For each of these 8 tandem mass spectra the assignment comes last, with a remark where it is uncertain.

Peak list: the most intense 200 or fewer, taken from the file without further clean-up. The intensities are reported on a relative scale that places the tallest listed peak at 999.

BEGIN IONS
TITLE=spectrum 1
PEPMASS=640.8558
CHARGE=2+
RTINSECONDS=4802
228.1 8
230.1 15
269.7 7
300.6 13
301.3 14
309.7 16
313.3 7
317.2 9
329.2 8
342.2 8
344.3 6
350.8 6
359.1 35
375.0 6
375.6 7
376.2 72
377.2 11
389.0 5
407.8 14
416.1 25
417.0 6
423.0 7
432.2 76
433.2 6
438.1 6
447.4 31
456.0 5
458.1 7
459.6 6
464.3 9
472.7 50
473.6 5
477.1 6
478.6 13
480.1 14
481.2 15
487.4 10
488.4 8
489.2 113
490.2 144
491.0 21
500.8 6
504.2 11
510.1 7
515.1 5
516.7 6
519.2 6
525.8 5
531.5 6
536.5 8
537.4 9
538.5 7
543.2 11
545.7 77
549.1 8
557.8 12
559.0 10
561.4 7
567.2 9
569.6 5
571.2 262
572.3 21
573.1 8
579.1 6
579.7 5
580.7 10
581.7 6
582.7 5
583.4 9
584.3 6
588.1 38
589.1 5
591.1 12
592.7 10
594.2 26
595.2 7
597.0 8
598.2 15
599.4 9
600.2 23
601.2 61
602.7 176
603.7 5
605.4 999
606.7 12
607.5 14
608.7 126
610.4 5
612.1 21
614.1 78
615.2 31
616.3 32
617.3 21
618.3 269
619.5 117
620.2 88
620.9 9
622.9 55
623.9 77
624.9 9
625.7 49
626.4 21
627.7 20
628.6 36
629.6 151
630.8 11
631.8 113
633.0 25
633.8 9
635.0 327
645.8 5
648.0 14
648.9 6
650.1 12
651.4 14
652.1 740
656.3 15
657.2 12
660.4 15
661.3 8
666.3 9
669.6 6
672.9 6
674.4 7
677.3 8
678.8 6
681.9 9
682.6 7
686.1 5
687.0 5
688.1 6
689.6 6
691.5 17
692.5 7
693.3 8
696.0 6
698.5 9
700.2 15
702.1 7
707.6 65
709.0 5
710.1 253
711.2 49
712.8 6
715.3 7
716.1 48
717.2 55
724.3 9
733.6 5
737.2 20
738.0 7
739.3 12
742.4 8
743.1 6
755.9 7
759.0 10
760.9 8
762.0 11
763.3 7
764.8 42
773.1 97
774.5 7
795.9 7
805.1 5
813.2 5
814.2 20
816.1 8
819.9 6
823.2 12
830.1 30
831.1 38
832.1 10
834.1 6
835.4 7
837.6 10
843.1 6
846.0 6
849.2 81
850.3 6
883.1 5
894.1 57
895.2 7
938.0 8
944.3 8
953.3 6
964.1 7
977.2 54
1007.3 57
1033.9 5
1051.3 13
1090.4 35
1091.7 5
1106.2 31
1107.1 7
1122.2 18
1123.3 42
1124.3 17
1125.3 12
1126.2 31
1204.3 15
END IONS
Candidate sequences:
1. (tmt)-SDYDIALVR: 0.90
Elemental formula: C54[13C]4H94N13[15N]O18
Calculated mass: 1279.6975 Da
Intensity explained: 14%
Precursor neutral mass: 1279.697 Da
Order not shown by the fragments: S1-D2, Y3-D4, I5-L7
Assigned peaks: [(432.2, "b2+"), (433.2, "b2+ iso1"), (571.2, "y5+"), (572.3, "y5+ iso1"), (631.8, "p-H2O++"), (710.1, "b4+"), (711.2, "b4+ iso1"), (849.2, "y7+"), (850.3, "y7+ iso1"), (1007.3, "b7+"), (1106.2, "b8+"), (1107.1, "b8+ iso1")]

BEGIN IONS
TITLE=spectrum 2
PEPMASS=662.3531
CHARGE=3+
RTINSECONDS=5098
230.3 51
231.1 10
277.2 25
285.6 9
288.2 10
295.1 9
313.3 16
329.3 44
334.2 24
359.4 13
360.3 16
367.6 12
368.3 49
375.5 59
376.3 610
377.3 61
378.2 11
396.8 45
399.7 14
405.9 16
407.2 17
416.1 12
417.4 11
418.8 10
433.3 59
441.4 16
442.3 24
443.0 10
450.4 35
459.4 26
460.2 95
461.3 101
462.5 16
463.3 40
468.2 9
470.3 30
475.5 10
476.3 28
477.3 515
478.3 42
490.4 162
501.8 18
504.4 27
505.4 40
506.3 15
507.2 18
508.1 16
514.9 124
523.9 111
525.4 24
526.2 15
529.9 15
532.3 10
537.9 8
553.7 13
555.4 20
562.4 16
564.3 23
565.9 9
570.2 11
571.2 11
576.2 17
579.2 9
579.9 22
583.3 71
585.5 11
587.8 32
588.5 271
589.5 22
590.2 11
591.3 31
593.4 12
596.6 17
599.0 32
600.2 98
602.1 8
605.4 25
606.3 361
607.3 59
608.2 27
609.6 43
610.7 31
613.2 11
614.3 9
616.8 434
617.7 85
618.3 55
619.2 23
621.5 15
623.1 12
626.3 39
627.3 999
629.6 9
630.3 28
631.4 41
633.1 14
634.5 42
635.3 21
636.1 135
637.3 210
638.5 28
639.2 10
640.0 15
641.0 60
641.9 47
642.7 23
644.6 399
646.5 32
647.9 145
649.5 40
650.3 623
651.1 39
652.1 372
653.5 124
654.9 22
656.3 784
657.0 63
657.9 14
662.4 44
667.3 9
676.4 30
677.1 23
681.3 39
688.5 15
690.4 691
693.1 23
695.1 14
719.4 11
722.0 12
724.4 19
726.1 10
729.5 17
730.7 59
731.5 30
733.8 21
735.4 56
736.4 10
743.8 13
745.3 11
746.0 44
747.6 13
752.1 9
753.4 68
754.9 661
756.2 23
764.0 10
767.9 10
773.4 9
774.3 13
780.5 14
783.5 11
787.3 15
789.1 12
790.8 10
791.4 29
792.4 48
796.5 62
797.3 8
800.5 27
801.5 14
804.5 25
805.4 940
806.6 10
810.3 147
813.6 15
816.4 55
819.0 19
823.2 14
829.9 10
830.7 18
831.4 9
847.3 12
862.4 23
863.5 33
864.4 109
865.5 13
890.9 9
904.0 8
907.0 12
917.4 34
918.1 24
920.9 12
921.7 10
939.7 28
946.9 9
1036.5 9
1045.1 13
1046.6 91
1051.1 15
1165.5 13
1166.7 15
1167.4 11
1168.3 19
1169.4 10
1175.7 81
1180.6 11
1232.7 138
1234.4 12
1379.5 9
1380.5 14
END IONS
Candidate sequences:
1. (tmt)-VLGTSETEEGFETK(tmt): 0.99
Elemental formula: C81[13C]8H143N17[15N]2O31
Calculated mass: 1984.0406 Da
Intensity explained: 48%
Precursor neutral mass: 1984.037 Da
Order not shown by the fragments: G3-T4, S5-E6
Assigned peaks: [(329.3, "b1+"), (376.3, "y1+"), (442.3, "b2+"), (460.2, "y2-NH3+"), (477.3, "y2+"), (478.3, "y2+ iso1"), (514.9, "b8-H2O++"), (523.9, "b8++"), (588.5, "b9++"), (600.2, "b4+"), (606.3, "y3+"), (607.3, "y3+ iso1"), (616.8, "b10++"), (656.3, "p-H2O+++"), (690.4, "b11++"), (753.4, "y4+"), (754.9, "b12++"), (792.4, "y5-H2O+"), (805.4, "b13++"), (810.3, "y5+"), (816.4, "b6+"), (917.4, "b7+"), (1046.6, "b8+"), (1175.7, "b9+"), (1232.7, "b10+")]

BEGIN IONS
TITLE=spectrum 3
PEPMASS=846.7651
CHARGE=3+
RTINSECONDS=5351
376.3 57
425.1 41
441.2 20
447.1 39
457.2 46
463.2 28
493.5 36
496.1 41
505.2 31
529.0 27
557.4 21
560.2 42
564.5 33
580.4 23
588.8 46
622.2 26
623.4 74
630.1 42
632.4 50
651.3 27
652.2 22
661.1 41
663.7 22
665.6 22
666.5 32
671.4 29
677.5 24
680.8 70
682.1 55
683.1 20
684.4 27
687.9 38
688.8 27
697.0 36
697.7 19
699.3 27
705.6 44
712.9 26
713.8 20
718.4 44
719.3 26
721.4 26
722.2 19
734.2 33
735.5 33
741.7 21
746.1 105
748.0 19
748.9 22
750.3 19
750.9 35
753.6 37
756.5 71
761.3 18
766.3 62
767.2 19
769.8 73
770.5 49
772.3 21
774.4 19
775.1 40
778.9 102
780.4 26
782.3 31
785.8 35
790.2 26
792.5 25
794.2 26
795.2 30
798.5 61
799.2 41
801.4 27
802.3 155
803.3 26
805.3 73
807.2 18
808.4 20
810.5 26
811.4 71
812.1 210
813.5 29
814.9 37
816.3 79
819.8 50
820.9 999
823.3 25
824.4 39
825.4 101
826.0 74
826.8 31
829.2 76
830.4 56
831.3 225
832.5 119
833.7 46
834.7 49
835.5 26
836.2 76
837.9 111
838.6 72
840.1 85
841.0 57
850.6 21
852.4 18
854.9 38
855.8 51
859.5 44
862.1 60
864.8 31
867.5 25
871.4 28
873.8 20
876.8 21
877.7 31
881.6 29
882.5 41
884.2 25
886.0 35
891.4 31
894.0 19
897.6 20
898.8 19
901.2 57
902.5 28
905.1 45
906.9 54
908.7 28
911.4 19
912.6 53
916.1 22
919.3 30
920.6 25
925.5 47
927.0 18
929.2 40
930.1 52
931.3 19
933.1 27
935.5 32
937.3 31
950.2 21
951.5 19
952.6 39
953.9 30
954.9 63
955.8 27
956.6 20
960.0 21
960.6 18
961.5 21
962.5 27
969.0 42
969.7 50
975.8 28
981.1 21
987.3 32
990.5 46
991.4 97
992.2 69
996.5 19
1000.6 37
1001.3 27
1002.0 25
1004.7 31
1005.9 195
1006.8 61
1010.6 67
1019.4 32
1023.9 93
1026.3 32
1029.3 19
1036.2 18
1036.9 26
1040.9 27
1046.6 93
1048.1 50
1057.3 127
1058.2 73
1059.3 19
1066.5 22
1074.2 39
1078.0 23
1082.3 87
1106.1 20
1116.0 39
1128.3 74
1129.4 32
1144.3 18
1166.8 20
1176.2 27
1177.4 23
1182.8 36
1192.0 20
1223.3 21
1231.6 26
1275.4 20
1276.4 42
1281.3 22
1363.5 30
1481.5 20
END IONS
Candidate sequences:
1. (tmt)-TLGC(cam)GLC(cam)GQSFAGAYDLLLHR: 0.99
Elemental formula: C108[13C]4H177N30[15N]O32S2
Calculated mass: 2537.2722 Da
Intensity explained: 9%
Precursor neutral mass: 2537.273 Da
Order not shown by the fragments: T1-C4, G5-L6, Q9-Y15, L19-R21
Assigned peaks: [(425.1, "y3+"), (651.3, "y5+"), (661.1, "b4+"), (746.1, "y13++"), (766.3, "y6+"), (767.2, "y6+ iso1"), (831.3, "b6+"), (832.5, "b6+ iso1"), (991.4, "b7+"), (1057.3, "y9+ or b18++")]

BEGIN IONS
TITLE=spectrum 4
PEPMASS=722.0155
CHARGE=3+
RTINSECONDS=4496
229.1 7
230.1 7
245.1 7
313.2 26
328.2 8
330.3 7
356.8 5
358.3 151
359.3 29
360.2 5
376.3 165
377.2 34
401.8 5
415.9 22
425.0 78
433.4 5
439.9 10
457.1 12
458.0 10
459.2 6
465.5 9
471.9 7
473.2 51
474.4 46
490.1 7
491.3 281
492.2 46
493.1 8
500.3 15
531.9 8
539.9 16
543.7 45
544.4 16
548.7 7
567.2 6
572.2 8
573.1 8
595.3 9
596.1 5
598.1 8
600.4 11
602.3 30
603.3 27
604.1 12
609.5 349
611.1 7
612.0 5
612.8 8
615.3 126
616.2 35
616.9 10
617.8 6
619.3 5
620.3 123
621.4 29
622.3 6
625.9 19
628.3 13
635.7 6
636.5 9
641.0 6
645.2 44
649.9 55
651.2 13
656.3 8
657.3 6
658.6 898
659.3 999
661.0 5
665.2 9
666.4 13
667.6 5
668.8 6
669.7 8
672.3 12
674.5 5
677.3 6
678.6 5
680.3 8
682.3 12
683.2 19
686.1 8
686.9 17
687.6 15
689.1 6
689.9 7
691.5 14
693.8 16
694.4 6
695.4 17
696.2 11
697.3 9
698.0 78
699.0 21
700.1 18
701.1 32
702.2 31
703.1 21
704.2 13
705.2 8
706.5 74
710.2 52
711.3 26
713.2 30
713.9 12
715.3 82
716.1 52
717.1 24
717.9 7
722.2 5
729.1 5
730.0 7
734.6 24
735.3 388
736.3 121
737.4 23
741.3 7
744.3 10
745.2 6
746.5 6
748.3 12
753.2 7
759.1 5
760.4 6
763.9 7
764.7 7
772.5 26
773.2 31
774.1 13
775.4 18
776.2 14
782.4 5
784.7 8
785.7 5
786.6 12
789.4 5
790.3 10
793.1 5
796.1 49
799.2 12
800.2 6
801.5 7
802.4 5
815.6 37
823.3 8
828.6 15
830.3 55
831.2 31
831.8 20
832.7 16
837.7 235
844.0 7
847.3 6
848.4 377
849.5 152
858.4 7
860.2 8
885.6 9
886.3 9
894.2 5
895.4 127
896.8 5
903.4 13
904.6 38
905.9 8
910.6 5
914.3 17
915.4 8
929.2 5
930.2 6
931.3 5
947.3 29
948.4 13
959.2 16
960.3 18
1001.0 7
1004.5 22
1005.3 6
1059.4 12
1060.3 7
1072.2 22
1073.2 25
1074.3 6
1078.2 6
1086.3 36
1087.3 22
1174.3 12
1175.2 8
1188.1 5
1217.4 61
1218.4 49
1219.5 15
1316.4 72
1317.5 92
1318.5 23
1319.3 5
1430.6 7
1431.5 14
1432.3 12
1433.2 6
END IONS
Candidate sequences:
1. (tmt)-QPC(cam)PSDGDMVIDEDK(tmt): 0.99
Elemental formula: C84[13C]8H148N20[15N]2O33S2
Calculated mass: 2163.0230 Da
Intensity explained: 52%
Precursor neutral mass: 2163.025 Da
Order not shown by the fragments: Q1-C3, P4-D8
Assigned peaks: [(358.3, "b1+ or y1-H2O+"), (376.3, "y1+"), (377.2, "y1+ iso1"), (473.2, "y2-H2O+"), (491.3, "y2+"), (492.2, "y2+ iso1"), (543.7, "b8++"), (602.3, "y3-H2O+"), (609.5, "b9++"), (615.3, "b3+"), (616.2, "b3+ iso1"), (620.3, "y3+"), (621.4, "y3+ iso1"), (658.6, "b10++"), (715.3, "b11++"), (735.3, "y4+"), (736.3, "y4+ iso1"), (837.7, "b13++"), (848.4, "y5+"), (849.5, "y5+ iso1"), (1086.3, "b8+"), (1087.3, "b8+ iso1"), (1217.4, "b9+"), (1218.4, "b9+ iso1"), (1316.4, "b10+")]

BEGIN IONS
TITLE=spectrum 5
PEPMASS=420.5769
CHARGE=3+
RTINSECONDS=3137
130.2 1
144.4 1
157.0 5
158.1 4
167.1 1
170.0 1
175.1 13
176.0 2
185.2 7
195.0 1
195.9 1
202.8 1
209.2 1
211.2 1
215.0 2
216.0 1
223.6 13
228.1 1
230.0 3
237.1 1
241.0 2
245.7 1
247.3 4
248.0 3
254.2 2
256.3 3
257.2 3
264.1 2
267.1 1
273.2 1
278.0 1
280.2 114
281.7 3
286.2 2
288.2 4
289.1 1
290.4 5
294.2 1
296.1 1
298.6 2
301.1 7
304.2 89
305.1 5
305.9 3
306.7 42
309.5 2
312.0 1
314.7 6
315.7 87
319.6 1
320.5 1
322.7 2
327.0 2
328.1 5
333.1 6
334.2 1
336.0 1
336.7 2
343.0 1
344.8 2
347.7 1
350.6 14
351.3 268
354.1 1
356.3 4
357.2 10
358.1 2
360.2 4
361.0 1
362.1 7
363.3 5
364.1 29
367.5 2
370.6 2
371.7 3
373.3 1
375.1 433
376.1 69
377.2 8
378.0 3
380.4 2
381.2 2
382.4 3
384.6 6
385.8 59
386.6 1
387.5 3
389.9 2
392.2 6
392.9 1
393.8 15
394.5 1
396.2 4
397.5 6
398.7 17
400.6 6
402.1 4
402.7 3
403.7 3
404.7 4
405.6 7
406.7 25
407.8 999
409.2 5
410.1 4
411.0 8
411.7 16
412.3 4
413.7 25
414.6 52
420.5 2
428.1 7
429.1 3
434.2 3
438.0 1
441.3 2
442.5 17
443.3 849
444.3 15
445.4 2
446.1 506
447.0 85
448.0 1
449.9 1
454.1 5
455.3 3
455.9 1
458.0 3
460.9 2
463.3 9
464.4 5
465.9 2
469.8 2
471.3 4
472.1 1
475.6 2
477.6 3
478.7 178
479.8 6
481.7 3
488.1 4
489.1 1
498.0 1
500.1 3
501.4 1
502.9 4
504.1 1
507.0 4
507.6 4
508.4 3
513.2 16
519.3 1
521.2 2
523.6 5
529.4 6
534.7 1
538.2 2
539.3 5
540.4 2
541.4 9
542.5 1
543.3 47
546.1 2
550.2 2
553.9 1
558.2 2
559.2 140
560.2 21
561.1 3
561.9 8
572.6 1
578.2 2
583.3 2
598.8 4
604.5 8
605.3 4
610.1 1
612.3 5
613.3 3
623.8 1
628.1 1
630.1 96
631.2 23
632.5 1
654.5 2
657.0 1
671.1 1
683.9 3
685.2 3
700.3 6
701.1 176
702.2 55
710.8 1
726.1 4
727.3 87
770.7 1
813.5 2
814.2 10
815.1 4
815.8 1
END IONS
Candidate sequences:
1. (tmt)-DITAALAAER: 0.99
Elemental formula: C51[13C]4H95N14[15N]O18
Calculated mass: 1258.7084 Da
Intensity explained: 81%
Precursor neutral mass: 1258.709 Da
Order not shown by the fragments: D1-A4
Assigned peaks: [(280.2, "y5++"), (304.2, "y2+"), (315.7, "y6++"), (351.3, "y7++ or b5++"), (375.1, "y3+"), (376.1, "y3+ iso1"), (407.8, "b6++"), (414.6, "p-H2O+++"), (443.3, "b7++"), (446.1, "y4+"), (447.0, "y4+ iso1"), (478.7, "b8++"), (543.3, "b9++"), (559.2, "y5+ or b3+"), (630.1, "y6+ or b4+"), (701.1, "y7+ or b5+")]

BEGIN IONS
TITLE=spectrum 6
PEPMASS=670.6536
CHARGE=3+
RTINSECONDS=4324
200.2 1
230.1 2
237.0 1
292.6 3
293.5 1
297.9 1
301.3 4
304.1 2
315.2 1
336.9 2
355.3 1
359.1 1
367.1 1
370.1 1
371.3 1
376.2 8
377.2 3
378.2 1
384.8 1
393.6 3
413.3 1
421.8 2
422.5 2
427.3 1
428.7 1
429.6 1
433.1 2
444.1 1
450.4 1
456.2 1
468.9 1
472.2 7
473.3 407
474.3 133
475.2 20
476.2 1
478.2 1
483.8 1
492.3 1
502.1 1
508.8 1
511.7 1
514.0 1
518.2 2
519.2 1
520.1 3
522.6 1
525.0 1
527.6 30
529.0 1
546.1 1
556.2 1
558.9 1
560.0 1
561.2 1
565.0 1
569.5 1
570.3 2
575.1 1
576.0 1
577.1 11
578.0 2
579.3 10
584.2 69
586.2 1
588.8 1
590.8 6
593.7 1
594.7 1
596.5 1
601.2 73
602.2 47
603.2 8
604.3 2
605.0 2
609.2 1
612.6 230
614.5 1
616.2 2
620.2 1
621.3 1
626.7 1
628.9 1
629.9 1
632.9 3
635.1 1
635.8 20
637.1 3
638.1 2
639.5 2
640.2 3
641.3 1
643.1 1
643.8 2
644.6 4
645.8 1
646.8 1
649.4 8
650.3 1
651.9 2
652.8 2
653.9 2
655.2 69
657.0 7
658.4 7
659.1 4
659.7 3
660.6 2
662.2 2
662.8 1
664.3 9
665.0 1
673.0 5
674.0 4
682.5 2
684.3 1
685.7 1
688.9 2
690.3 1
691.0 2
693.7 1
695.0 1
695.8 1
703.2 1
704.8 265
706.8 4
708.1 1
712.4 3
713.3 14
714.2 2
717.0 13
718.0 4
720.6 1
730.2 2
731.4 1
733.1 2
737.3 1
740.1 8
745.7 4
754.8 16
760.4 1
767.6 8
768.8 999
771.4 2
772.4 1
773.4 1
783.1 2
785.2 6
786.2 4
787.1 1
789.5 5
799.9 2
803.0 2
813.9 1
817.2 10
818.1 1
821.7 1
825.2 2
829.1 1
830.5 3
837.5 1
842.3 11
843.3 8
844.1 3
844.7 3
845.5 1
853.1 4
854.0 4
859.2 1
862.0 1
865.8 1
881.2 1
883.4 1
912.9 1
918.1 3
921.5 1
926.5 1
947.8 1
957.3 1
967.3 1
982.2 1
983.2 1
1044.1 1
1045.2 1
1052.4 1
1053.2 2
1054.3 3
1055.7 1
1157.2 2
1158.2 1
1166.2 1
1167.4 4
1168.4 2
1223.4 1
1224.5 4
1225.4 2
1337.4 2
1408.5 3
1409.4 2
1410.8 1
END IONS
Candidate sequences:
1. (tmt)-FAC(cam)DTGYILYGSEER: 0.60
2. something else: 0.40
Precursor neutral mass: 2008.939 Da
Assigned peaks: -

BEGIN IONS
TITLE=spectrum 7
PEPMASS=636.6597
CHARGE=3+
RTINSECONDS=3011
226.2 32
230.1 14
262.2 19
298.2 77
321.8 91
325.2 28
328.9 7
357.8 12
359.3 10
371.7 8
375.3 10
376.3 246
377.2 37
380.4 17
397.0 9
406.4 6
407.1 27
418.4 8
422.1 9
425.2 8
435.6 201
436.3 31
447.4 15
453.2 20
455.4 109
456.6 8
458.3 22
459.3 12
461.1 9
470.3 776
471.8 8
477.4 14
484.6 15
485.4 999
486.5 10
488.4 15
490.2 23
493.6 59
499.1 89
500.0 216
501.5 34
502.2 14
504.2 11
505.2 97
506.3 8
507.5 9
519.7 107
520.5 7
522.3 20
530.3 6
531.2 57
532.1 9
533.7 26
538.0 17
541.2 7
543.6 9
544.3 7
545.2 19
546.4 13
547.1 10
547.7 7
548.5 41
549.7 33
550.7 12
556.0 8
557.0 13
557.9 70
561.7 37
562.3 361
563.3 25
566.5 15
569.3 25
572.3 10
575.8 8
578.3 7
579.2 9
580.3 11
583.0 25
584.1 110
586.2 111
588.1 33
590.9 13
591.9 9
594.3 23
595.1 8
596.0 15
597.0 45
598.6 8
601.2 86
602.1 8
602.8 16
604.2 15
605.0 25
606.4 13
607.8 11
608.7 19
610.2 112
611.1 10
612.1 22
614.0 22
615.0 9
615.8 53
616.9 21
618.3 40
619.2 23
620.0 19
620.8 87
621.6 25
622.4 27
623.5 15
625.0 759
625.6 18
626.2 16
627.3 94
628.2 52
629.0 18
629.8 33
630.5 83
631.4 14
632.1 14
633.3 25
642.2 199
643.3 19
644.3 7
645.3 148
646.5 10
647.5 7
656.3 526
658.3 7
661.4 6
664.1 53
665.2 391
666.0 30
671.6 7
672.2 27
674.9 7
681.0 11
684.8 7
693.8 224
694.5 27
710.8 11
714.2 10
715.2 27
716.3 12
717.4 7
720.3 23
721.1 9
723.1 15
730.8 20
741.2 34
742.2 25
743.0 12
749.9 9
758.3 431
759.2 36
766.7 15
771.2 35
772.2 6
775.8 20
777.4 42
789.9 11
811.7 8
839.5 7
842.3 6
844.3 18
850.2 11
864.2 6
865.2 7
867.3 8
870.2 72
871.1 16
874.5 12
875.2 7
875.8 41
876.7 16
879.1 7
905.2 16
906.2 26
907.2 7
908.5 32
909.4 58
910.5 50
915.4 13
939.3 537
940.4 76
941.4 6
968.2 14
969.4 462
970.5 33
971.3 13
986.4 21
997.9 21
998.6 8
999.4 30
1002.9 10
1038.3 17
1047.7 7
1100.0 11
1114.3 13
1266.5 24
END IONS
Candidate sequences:
1. (tmt)-ASEQPQVPAEPGPESR: 0.98
Elemental formula: C78[13C]4H131N22[15N]O29
Calculated mass: 1906.9588 Da
Intensity explained: 45%
Precursor neutral mass: 1906.957 Da
Order not shown by the fragments: A1-Q4, P8-A9, P11-R16
Assigned peaks: [(321.8, "y6++"), (435.6, "b6++"), (470.3, "y9++"), (485.4, "b7++"), (499.1, "b3-H2O+"), (519.7, "y10++"), (584.1, "y11++"), (625.0, "b10-H2O++"), (627.3, "b4-H2O+"), (630.5, "p-H2O+++"), (642.2, "y6+"), (643.3, "y6+ iso1"), (645.3, "b4+"), (771.2, "y7+"), (772.2, "y7+ iso1"), (870.2, "b6+"), (871.1, "b6+ iso1"), (939.3, "y9+"), (940.4, "y9+ iso1"), (969.4, "b7+"), (970.5, "b7+ iso1"), (1266.5, "b10+")]

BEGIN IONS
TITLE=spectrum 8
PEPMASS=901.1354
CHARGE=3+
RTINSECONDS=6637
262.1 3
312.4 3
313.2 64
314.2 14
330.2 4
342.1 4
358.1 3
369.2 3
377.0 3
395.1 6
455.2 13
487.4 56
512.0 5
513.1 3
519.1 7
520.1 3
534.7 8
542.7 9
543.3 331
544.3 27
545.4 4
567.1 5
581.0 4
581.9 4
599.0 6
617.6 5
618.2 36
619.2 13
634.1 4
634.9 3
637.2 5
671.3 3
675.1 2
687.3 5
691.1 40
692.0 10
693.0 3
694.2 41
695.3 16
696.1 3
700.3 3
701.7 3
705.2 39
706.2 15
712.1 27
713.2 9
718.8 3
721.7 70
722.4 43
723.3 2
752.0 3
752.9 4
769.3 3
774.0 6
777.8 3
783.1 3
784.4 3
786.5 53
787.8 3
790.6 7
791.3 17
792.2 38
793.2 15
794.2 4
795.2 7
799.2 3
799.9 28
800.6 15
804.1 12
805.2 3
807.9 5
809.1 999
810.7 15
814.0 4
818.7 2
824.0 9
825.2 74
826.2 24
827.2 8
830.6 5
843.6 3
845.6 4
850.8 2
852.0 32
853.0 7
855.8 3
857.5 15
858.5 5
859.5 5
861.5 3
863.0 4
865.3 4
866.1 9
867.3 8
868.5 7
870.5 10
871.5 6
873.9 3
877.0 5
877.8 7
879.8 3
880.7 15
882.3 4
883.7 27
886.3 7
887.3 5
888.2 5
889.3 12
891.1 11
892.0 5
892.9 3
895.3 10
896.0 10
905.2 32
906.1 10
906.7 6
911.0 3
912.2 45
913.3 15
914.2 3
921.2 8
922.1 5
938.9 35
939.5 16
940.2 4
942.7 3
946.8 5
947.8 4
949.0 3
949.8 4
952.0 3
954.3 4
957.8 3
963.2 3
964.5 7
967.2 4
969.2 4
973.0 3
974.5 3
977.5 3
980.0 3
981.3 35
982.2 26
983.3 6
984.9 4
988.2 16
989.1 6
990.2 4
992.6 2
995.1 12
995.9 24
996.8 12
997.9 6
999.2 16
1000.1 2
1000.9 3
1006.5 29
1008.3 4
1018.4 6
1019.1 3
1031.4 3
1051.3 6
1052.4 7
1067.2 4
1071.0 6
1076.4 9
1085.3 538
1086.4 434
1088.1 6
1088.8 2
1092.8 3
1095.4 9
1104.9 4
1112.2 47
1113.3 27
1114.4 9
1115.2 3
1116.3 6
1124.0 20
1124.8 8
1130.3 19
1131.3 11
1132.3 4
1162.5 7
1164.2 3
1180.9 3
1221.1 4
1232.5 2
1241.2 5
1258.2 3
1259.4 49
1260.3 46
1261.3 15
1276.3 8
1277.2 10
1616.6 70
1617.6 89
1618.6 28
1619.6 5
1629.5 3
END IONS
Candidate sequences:
1. (ac)-ADLLGSILSSMEK(tmt)PPSLGDQESR: 0.99
Elemental formula: C112[13C]4H194N29[15N]O41S
Calculated mass: 2700.3843 Da
Intensity explained: 64%
Precursor neutral mass: 2700.384 Da
Order not shown by the fragments: A1-I7, S10-E12, P14-L17, G18-R23
Assigned peaks: [(543.3, "y10++"), (691.1, "y6+"), (692.0, "y6+ iso1"), (694.2, "b7-H2O+"), (695.3, "b7-H2O+ iso1"), (712.1, "b7+"), (713.2, "b7+ iso1"), (721.7, "y11++"), (799.9, "b13-H2O++"), (809.1, "b13++"), (825.2, "b8+"), (826.2, "b8+ iso1"), (912.2, "b9+"), (913.3, "b9+ iso1"), (938.9, "y15++"), (981.3, "b10-H2O+"), (982.2, "b10-H2O+ iso1"), (1085.3, "y10+"), (1086.4, "y10+ iso1"), (1259.4, "b12+"), (1260.3, "b12+ iso1"), (1616.6, "b13+")]

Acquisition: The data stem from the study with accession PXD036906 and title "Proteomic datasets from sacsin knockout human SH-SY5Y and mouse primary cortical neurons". Organism(s): Mus musculus. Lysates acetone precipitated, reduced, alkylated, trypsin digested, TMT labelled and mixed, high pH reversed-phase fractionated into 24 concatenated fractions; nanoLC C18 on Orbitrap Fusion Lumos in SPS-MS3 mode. The digestion used trypsin. Fragmentation technique: CID. Low-resolution MS/MS; allow 0.5 m/z on fragment masses.